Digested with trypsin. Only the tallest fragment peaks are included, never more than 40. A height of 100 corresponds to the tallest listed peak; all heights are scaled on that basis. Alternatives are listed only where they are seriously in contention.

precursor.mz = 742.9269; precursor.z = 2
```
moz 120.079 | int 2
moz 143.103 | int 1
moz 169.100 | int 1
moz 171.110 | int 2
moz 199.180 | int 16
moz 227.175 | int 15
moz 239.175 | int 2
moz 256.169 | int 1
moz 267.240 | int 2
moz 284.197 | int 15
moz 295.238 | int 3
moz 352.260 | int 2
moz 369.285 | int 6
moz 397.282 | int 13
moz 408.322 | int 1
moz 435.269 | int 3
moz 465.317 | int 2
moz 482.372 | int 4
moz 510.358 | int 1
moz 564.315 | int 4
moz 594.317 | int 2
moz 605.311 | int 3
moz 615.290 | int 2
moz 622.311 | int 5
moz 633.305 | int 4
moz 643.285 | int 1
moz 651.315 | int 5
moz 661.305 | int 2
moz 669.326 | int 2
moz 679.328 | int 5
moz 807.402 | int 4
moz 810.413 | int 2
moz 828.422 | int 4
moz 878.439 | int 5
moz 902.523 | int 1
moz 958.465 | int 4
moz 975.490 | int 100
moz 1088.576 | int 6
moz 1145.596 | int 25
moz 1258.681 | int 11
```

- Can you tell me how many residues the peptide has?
  13 residues long.

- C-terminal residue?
  F, that is, phenylalanine.

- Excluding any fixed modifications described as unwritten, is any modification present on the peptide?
  No reportable modification.

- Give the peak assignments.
  435.269 -> y3+, 564.315 -> y4+, 807.402 -> y6+, 878.439 -> y7+, 975.490 -> y8+, 1088.576 -> y9+, 1145.596 -> y10+, 1258.681 -> y11+, 227.175 -> b2+, 397.282 -> b4+, 958.465 -> y8-NH3+, 199.180 -> a2+, 369.285 -> a4+, 284.197 -> int. LIG, 120.079 -> immonium F

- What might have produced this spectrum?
  LLIGLPAQDELRF [99%]

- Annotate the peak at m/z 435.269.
  m/z 435.269 is labelled y3+, which refers to the last 3 residues (LRF), charge 1+.

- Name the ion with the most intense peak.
  m/z 975.490 is y8+: the last 8 residues (PAQDELRF), charge 1+.

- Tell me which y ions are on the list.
  y3, y4, y6, y7, y8, y9, y10 and y11.

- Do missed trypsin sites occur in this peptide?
  1, namely after R12.